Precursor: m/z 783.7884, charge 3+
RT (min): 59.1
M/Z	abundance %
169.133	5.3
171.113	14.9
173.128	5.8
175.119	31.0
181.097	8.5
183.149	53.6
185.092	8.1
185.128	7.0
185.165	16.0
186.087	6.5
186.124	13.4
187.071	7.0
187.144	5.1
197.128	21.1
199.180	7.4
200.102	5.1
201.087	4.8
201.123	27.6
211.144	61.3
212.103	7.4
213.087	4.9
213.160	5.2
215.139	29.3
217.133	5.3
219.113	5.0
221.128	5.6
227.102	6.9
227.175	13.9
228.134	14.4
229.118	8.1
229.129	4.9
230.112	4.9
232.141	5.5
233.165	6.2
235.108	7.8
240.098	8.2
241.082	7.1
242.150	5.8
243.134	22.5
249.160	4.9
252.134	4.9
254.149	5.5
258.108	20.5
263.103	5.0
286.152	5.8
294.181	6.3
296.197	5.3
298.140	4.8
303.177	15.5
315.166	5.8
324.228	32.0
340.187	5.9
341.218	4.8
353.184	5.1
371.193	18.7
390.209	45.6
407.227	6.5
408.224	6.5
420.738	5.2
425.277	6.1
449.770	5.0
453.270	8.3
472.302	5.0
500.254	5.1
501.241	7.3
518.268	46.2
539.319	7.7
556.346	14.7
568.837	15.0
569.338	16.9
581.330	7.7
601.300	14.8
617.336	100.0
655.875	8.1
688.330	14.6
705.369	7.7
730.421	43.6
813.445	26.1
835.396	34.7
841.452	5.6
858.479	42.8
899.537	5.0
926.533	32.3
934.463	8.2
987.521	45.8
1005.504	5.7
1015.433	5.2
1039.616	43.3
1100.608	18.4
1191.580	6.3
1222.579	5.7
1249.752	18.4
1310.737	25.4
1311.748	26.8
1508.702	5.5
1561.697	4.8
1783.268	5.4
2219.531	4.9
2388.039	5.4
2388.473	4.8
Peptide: KISNIQEILPLLEQIVQSGAR
P(correct): 0.99
Share of listed intensity explained: 73%; Bonds covered: 14 of 20; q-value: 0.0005; From protein: Chaperonin GroEL (groL, A0A173UY06); Position in protein: 224-244; Order not shown by the fragments: K1-I5, Q6-E7, G19-A20
Peak labels:
ion	m/z
y1	175.119
y3	303.177
y4	390.209
y5	518.268
y6	617.336
y7	730.421
y8	858.479
y9	987.521
y10	1100.608
y12	1310.737
y12 2+	655.875
b5	556.346
b7	813.445
b7 2+	407.227
b8	926.533
b9	1039.616
b10 2+	568.837
b11	1249.752
y2-NH3	229.129
y3-NH3	286.152
y5-H2O	500.254
y5-NH3	501.241
y8-NH3	841.452
y8-H2O 2+	420.738
b5-NH3	539.319
int. IS-CO	173.128
int. LP-CO	183.149
int. IV-CO	185.165
int. IL-CO	199.180
int. IS	201.123
int. LP	211.144
int. IV	213.160
int. EI-CO	215.139
int. IL	227.175
int. NI	228.134
int. QE-CO	230.112
int. QE-H2O	240.098
int. IQ	242.150
int. EI	243.134
int. QE	258.108
int. ISN	315.166
int. ILP	324.228
int. QIV	341.218
int. IQE-H2O	353.184
int. IQE	371.193
int. EILP	453.270
int. PLLEQ	581.330
b10 2+ M+1	569.338
y12 M+1	1311.748

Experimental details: The peptides result from digestion with trypsin. Spectra were acquired by HCD fragmentation; the instrument was Q Exactive.